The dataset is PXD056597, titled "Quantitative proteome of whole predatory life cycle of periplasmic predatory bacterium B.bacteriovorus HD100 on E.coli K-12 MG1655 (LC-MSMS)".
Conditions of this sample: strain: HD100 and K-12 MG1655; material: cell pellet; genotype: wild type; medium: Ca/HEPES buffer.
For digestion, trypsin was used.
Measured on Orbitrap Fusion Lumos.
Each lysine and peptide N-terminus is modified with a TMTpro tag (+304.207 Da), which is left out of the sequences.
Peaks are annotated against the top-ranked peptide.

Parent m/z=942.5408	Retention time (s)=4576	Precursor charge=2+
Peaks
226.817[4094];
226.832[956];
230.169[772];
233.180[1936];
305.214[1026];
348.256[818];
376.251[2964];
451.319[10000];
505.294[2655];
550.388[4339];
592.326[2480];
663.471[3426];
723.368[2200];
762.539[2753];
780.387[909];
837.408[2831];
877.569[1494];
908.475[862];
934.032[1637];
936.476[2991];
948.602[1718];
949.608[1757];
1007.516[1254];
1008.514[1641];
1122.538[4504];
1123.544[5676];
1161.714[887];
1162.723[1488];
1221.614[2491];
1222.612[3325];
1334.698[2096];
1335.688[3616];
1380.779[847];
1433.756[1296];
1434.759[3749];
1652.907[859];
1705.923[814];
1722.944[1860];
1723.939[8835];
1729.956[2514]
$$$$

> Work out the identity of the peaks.
- 451.319: y1 +K
- 550.388: y2 +V
- 663.471: y3 +L
- 762.539: y4 +V
- 877.569: y5 +D
- 948.602: y6 +A
- 1161.714: y9 +GGV
- 376.251: b1 +A
- 505.294: b2 +E
- 592.326: b3 +S
- 723.368: b4 +M
- 780.387: b5 +G
- 837.408: b6 +G
- 936.476: b7 +V
- 1007.516: b8 +A
- 1122.538: b9 +D
- 1221.614: b10 +V
- 1334.698: b11 +L
- 1433.756: b12 +V
- 348.256: a1
- 934.032: p-NH3^2+
- 305.214: whole tag
- 949.608: y6 isotope
- 1123.544: b9 isotope
- 1222.612: b10 isotope

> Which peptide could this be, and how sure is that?
* AESMGGVADVLVK (0.99)

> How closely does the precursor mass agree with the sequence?
The calculated m/z comes out at 942.5414, for an error of -0.7 ppm.

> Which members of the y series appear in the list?
y1, y2, y3, y4, y5, y6 and y9.

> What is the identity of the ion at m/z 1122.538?
The signal at m/z 1122.538 corresponds to b9, namely the first 9 residues (AESMGGVAD), charge 1+.

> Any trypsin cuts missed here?
No missed cleavages.